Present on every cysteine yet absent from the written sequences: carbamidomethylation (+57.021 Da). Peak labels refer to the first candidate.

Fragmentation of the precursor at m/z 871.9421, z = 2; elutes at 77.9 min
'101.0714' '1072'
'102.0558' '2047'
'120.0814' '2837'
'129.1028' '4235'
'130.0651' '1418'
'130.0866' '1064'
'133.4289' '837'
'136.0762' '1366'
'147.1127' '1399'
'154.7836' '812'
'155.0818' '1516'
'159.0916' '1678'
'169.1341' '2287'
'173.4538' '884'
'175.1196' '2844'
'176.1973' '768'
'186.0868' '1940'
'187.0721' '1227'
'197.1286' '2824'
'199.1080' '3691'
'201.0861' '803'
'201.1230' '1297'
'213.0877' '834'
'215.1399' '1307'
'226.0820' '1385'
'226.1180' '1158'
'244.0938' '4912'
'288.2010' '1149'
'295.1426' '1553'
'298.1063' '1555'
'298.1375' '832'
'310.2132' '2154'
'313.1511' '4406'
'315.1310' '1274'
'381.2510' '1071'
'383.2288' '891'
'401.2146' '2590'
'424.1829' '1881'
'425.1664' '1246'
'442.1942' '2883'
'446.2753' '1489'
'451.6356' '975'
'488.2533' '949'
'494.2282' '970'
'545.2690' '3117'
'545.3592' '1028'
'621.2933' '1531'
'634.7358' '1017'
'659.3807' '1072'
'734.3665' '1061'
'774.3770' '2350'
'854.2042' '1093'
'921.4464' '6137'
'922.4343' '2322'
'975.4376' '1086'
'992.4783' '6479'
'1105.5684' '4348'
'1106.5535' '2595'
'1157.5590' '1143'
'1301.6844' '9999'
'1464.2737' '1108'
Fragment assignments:
  101.0714 Imm-Q
  102.0558 Imm-E
  120.0814 Imm-F
  169.1341 int(PV-CO)
  175.1196 y1
  186.0868 int(AN)
  197.1286 int(PV)
  199.1080 b2
  226.0820 int(NE-H2O)
  244.0938 int(NE)
  295.1426 b3-H2O
  310.2132 int(PVL)
  313.1511 b3
  315.1310 int(ANE)
  381.2510 int(PVLA)
  401.2146 y3
  424.1829 b4-H2O
  425.1664 b4-NH3
  442.1942 b4
  488.2533 y4
  545.2690 y5
  621.2933 b6-NH3
  734.3665 b7-NH3
  774.3770 y7
  921.4464 y8
  992.4783 y9
  1105.5684 y10
  1301.6844 y12
Candidates:
#1 [+27.9949]-VANEPVLAFTQGSPER (prob. 55%)
Neutral mass: 1741.870 Da

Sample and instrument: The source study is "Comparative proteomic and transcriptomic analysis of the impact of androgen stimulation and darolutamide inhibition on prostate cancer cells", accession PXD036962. Sample origin: Homo sapiens. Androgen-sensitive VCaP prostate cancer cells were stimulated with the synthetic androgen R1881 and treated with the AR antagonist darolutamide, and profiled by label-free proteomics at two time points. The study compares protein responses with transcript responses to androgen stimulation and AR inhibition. Recorded for this sample: strain: VCaP; material: prostate cancer cell line. Digested with trypsin. The instrument was Q Exactive Plus, and the fragmentation method was HCD.